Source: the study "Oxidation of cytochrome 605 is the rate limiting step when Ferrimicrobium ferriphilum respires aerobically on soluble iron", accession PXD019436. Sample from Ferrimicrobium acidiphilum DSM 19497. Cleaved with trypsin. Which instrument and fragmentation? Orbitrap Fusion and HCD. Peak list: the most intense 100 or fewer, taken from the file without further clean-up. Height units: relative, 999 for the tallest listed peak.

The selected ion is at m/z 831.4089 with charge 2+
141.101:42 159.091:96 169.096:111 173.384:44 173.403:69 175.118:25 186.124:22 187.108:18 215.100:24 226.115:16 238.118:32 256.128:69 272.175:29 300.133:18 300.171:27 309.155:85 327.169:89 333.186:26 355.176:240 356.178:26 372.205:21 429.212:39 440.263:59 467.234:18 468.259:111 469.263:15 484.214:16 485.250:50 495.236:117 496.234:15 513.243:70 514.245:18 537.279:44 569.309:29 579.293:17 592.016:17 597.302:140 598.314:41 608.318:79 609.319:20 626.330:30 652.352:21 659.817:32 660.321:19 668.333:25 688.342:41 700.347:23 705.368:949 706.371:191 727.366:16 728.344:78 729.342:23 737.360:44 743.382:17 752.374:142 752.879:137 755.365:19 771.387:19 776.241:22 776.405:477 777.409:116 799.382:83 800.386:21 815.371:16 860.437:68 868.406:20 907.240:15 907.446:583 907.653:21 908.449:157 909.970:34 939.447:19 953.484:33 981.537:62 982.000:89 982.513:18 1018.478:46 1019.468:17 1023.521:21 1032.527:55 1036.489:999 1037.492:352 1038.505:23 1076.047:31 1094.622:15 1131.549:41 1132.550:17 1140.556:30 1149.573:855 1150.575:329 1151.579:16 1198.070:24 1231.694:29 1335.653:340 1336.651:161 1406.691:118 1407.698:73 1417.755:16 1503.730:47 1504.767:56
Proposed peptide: SAPAWLEMAPAGFSAR
Confidence: 0.99
Mods: none | Chemical formula: C75H112N20O21S | Calculated monoisotopic mass: 1660.8032 Da | Intensity explained: 86% | Backbone bonds with an ion: 12 of 15 | From protein: Small ribosomal subunit protein uS4 (rpsD, A0A0D8FYR5) | Protein positions: 168-183 | Organism: Ferrimicrobium acidiphilum
Identified fragments:
y1: 175.118
y3: 333.186
y5: 537.279
y6: 608.318
y7: 705.368
y8: 776.405
y9: 907.446
y10: 1036.489
y11: 1149.573
y12: 1335.653
y12++: 668.333
y13: 1406.691
y14: 1503.730
y14++: 752.374
b3: 256.128
b4: 327.169
b5: 513.243
b6: 626.330
b7: 755.365
y7-NH3: 688.342
y10-H2O: 1018.478
y10-NH3: 1019.468
y11-H2O: 1131.549
y12-NH3++: 659.817
y14-H2O++: 743.382
b3-H2O: 238.118
b4-H2O: 309.155
b5-H2O: 495.236
b7-H2O: 737.360
b8-H2O: 868.406
b9-H2O: 939.447
a5: 485.250
int(AP-CO): 141.101
int(AP): 169.096
int(WL-CO): 272.175
int(WL): 300.171
int(PAW): 355.176
int(WLE): 429.212
int(PAWL): 468.259
int(PAWLE): 597.302
int(PAWLEM): 728.344
imm(W): 159.091
int(PAW) M+1: 356.178
int(PAWL) M+1: 469.263
b5-H2O M+1: 496.234
b5 M+1: 514.245
y6 M+1: 609.319
y12-NH3++ M+1: 660.321
y7 M+1: 706.371
int(PAWLEM) M+1: 729.342
y14++ M+1: 752.879
y8 M+1: 777.409
y9 M+1: 908.449
y10 M+1: 1037.492
y11-H2O M+1: 1132.550
y11 M+1: 1150.575
y11 M+2: 1151.579
y12 M+1: 1336.651
y13 M+1: 1407.698